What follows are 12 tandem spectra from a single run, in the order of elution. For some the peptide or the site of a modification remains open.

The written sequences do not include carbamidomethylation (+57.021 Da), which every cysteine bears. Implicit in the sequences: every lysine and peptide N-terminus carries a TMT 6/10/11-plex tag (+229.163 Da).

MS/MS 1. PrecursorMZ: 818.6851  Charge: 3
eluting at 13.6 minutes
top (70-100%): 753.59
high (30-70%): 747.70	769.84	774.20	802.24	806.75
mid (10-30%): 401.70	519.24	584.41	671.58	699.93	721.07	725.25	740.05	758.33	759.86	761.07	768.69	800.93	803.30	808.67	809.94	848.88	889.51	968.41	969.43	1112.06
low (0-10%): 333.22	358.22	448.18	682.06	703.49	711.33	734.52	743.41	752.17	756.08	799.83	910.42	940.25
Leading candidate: QPESSPGGGSGGGGGS(ph)SPGEADTGR (0.35); or QPESSPGGGSGGGGGSS(ph)PGEADTGR (0.25); or QPESSPGGGS(ph)GGGGGSSPGEADTGR (0.20)
Localization is not certain.
Protein match: Homeobox protein engrailed-2 (EN2, P19622) | Protein positions: 20-44
Interpreted peaks for the leading candidate:
333.22	y3
358.22	b1
401.70	y8++
448.18	y4
519.24	y5
584.41	b3
699.93	b15++
743.41	y17++
758.33	b5
774.20	b16-H2O++
802.24	y8
803.30	y8 13C
848.88	y20++
889.51	y9
968.41	b20++
1112.06	b23++

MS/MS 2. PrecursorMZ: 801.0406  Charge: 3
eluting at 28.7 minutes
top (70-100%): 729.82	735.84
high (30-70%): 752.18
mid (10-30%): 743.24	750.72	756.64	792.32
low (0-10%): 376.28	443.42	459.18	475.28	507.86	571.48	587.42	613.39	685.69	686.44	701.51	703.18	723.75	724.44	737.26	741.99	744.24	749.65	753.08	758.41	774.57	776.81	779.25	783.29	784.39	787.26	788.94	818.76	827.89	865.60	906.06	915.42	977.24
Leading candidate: NDKS(ph)EEEQS(ph)SSSVK (0.45); or NDKS(ph)EEEQSS(ph)SSVK (0.20); or NDKS(ph)EEEQSSS(ph)SVK (0.05); or NDKS(ph)EEEQSSSS(ph)VK (0.05)
Localization is not certain.
Interpreted peaks for the leading candidate:
376.28	y1
459.18	b2
475.28	y2
827.89	b10-H3PO4++

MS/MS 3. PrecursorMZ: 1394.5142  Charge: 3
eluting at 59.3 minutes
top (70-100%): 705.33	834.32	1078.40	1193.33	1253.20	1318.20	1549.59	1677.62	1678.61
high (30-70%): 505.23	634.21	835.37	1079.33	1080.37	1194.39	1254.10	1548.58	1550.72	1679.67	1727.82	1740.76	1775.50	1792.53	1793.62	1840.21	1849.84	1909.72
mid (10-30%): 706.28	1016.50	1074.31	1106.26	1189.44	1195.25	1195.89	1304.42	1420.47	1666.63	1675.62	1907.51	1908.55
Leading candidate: LAADEDDDDDDEEDDDEDDDDDDFDDEEAEEK (0.90)
Error: -0.0 ppm | Protein match: Nucleophosmin (NPM1, P06748) | Protein positions: 158-189 | Stretches of unproven order: L1-D8, D11-E12, D16-F24, D26-E27, E31-K32
Interpreted peaks:
505.23	y2
634.21	y3
705.33	y4
706.28	y4 13C
834.32	y5
835.37	y5 13C
1074.31	b8
1078.40	y7
1079.33	y7 13C
1189.44	b9
1193.33	y8
1194.39	y8 13C
1195.89	y18++
1253.20	y19++
1304.42	b10
1548.58	b12
1549.59	b12 13C
1677.62	b13
1678.61	b13 13C
1792.53	b14
1793.62	b14 13C
1907.51	b15
1908.55	b15 13C

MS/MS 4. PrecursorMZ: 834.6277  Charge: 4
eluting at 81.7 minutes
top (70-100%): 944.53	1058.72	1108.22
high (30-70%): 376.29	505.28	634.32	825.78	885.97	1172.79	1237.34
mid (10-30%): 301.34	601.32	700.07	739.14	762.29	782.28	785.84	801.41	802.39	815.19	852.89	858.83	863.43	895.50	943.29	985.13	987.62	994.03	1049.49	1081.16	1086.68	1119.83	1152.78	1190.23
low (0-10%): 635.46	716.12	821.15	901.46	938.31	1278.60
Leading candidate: TATDS(ph)DERIDDEIDTEVEETQEEK (0.40); or T(ph)ATDSDERIDDEIDTEVEETQEEK (0.35); or TAT(ph)DSDERIDDEIDTEVEETQEEK (0.20)
Localization is not certain.
Protein match: Zinc finger CCCH domain-containing protein 8 (ZC3H8, Q8N5P1) | Protein positions: 18-41
Interpreted peaks for the leading candidate:
376.29	y1
505.28	y2
634.32	y3
635.46	y3 13C
716.12	b11-H3PO4++
762.29	y4
863.43	y5
885.97	b13++
895.50	y13-H2O++
943.29	b14++
985.13	b15-H2O++
994.03	b15++
1049.49	b16-H2O++
1058.72	b16++
1108.22	b17++
1172.79	b18++
1237.34	b19++
1278.60	b20-H2O++

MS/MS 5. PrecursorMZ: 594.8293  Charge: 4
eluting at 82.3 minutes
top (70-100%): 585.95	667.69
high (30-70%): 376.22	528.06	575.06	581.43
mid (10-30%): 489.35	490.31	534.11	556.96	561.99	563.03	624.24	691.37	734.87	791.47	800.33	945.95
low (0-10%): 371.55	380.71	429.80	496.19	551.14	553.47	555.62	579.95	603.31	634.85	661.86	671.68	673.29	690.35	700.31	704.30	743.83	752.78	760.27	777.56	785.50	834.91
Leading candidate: SKS(ph)DATASISLSSNLK (0.45); or S(ph)KSDATASISLSSNLK (0.20); or SKSDATAS(ph)ISLSSNLK (0.10); or SKSDAT(ph)ASISLSSNLK (0.10)
Localization is not certain.
Protein match: Phosphatidylinositol 4-kinase beta (PI4KB, Q9UBF8) | Protein positions: 275-290
Interpreted peaks for the leading candidate:
376.22	y1
429.80	b4-H3PO4++
489.35	y2
551.14	b7-H3PO4++
603.31	y3
634.85	b8-H2O++
673.29	y4-NH3
690.35	y4
691.37	b9-H2O++
700.31	b9++
734.87	b10-H2O++
743.83	b10++
777.56	y5
791.47	b11-H2O++
800.33	b11++
834.91	b12-H2O++

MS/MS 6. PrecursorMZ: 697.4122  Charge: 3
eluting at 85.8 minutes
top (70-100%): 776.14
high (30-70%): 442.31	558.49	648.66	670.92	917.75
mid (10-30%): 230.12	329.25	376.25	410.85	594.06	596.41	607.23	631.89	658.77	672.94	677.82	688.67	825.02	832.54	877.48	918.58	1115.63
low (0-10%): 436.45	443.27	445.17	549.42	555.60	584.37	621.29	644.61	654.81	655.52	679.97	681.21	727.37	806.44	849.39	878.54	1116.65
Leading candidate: VLPGPIAPES(ph)SKK (0.80); or VLPGPIAPESS(ph)KK (0.15)
Localization is not certain.
Protein match: Chromodomain-helicase-DNA-binding protein 8 (CHD8, Q9HCK8) | Protein positions: 2405-2417
Interpreted peaks for the leading candidate:
329.25	b1
376.25	y1
410.85	y3++
442.31	b2
443.27	b2 13C
558.49	y6-H3PO4++
594.06	y7-H3PO4++
596.41	b4
607.23	y6++
727.37	y10-H3PO4++
776.14	y11-H3PO4++ or y10++
806.44	b6
825.02	y11++
832.54	y12-H3PO4++
877.48	b7
878.54	b7 13C
1115.63	y6-H3PO4

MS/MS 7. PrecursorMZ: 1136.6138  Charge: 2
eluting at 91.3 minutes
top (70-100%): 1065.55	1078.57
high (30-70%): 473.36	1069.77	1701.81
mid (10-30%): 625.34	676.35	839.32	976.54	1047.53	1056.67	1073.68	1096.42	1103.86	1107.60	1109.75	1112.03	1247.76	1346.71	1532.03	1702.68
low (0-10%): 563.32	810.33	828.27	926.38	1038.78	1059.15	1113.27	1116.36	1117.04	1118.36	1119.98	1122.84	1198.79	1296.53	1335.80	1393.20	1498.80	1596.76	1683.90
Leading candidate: YGLIYHASLVGQTS(ph)PK (0.95)
Error: +2.7 ppm | Protein match: Nucleolar protein 58 (NOP58, Q9Y2X3) | Protein positions: 338-353 | Stretches of unproven order: Y1-L3, S8-L9, G11-Q12, T13-S14, P15-K16
Interpreted peaks:
473.36	y2
563.32	b3
676.35	b4
828.27	y6-H3PO4
839.32	b5
926.38	y6
976.54	b6
1047.53	b7
1116.36	b8-H2O
1198.79	y10-H3PO4
1247.76	b9
1296.53	y10
1335.80	y11-H3PO4
1346.71	b10
1498.80	y12-H3PO4
1532.03	b12
1596.76	y12
1701.81	b14-H3PO4
1702.68	b14-H3PO4 13C

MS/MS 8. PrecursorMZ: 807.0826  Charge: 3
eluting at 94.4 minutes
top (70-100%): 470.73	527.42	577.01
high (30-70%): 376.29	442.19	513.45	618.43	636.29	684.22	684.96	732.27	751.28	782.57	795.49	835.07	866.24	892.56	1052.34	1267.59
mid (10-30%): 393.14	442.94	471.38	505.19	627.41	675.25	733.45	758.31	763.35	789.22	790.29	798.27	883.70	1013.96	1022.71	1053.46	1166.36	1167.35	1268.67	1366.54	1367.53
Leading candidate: YPIEHGIITNWDDMEK (0.99)
Error: -1.5 ppm | Stretches of unproven order: P2-E4, H5-I8
Interpreted peaks:
376.29	y1
393.14	b1
505.19	y2
577.01	b8++
618.43	b9-H2O++
627.41	b9++
636.29	y3
675.25	b10-H2O++
684.22	b10++
732.27	b4
733.45	b4 13C
751.28	y4
835.07	b12++
866.24	y5
883.70	b13-H2O++ or b13-NH3++
892.56	b13++
1022.71	b15++
1052.34	y6
1053.46	y6 13C
1166.36	y7
1167.35	y7 13C
1267.59	y8
1268.67	y8 13C

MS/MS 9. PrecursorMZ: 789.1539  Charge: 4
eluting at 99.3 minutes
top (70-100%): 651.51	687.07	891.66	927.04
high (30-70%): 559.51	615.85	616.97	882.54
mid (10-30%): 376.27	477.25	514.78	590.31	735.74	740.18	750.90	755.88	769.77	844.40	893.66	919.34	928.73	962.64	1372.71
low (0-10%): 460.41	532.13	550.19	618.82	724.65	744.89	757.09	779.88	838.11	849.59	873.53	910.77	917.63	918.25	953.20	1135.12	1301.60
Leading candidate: AAAAAAAATM(ox)ALAAPSSPT(ph)PESPTMLTK (0.40); or AAAAAAAATM(ox)ALAAPSS(ph)PTPESPTMLTK (0.30); or AAAAAAAATM(ox)ALAAPSSPTPES(ph)PTMLTK (0.20)
Localization is not certain.
Protein match: Inner centromere protein (INCENP, Q9NQS7) | Protein positions: 127-154
Interpreted peaks for the leading candidate:
376.27	y1
460.41	y6++
477.25	y2
559.51	b11++
590.31	y3
615.85	b12++
616.97	y9++
651.51	b13++
687.07	b14++
735.74	b15++
750.90	y12-H3PO4++
755.88	y11++
769.77	b16-H2O++
882.54	y14-H2O++
891.66	y14++
927.04	y15++
962.64	y16++
1301.60	b13
1372.71	b14

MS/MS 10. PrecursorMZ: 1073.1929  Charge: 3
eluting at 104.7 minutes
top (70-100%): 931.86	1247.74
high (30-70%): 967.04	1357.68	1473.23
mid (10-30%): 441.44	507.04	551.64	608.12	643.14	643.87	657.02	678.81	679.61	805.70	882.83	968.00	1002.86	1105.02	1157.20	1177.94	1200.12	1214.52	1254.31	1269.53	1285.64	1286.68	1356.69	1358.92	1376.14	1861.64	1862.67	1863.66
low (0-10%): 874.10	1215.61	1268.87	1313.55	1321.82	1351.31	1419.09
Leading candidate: AAAAAAAATMALAAPSS(ph)PTPES(ph)PTMLTK (0.30); or AAAAAAAATMALAAPSS(ph)PTPESPTMLT(ph)K (0.05); or AAAAAAAATMALAAPSSPT(ph)PES(ph)PTMLTK (0.05)
Localization is not certain.
Interpreted peaks for the leading candidate:
657.02	y9++
678.81	b14++
805.70	b17-H3PO4++
882.83	y13++ or y14-H3PO4++
931.86	y14++
967.04	y15++
1002.86	y16++
1200.12	b24-H3PO4++
1214.52	b12 or y9-H3PO4
1285.64	b13
1356.69	b14
1861.64	y14

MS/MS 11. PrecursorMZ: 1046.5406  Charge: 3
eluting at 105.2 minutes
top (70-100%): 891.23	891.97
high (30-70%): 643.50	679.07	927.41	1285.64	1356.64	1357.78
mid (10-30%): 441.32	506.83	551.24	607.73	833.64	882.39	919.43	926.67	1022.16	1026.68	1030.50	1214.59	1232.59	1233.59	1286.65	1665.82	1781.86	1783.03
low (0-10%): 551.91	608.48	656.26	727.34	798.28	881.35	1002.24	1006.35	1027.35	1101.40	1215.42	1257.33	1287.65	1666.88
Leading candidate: AAAAAAAATMALAAPSS(ph)PTPESPTMLTK (0.50); or AAAAAAAATMALAAPSSPT(ph)PESPTMLTK (0.20); or AAAAAAAATMALAAPSSPTPES(ph)PTMLTK (0.10)
Localization is not certain.
Protein match: Inner centromere protein (INCENP, Q9NQS7) | Protein positions: 127-154
Interpreted peaks for the leading candidate:
551.24	b11++
607.73	b12++ or y9-H2O++
643.50	b13++
656.26	b6
679.07	b14++
727.34	b7
798.28	b8
881.35	b9-H2O
882.39	y14-H2O++ or b9-NH3
891.23	y14++
919.43	y6
927.41	y15++
1002.24	b20++
1006.35	y7
1030.50	b10
1214.59	b12
1215.42	b12 13C
1232.59	y9
1233.59	y9 13C
1285.64	b13
1286.65	b13 13C
1356.64	b14
1357.78	b14 13C
1781.86	y14
1783.03	y14 13C

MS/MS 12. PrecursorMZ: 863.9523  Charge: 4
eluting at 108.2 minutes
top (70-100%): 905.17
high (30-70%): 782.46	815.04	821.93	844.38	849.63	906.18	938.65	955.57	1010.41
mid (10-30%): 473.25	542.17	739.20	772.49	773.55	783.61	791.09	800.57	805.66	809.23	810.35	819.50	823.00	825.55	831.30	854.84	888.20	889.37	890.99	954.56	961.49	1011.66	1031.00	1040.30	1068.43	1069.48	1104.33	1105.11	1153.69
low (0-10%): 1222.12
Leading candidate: ENS(ph)PAAFPDREGVPPTALFHPMPVLPK (0.80); or ENSPAAFPDREGVPPT(ph)ALFHPMPVLPK (0.10)
Localization is not certain.
Protein match: RNA polymerase II subunit A C-terminal domain phosphatase (CTDP1, Q9Y5B0) | Protein positions: 738-764
Interpreted peaks for the leading candidate:
473.25	y2 or b2
542.17	b3-H3PO4
739.20	y18+++
782.46	y5
783.61	y5 13C
815.04	b20+++ or b21-H3PO4+++
831.30	b13-H2O++
938.65	y24+++
1010.41	y7
1031.00	b18-H3PO4++
1153.69	b19++
1222.12	b20++

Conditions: The sample was sourced from Homo sapiens. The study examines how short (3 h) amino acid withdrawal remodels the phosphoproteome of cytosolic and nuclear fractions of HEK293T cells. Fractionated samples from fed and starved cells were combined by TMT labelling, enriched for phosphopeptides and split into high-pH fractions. Sample conditions: strain: HEK293T; material: cells; extract: phosphopeptide enrichment (Fe-NTA); fraction: 1. For digestion, trypsin was used. Peptides were fragmented with CID and the spectra were recorded on Orbitrap Fusion Lumos. Fragments were measured at unit resolution, so match them within 0.5 m/z.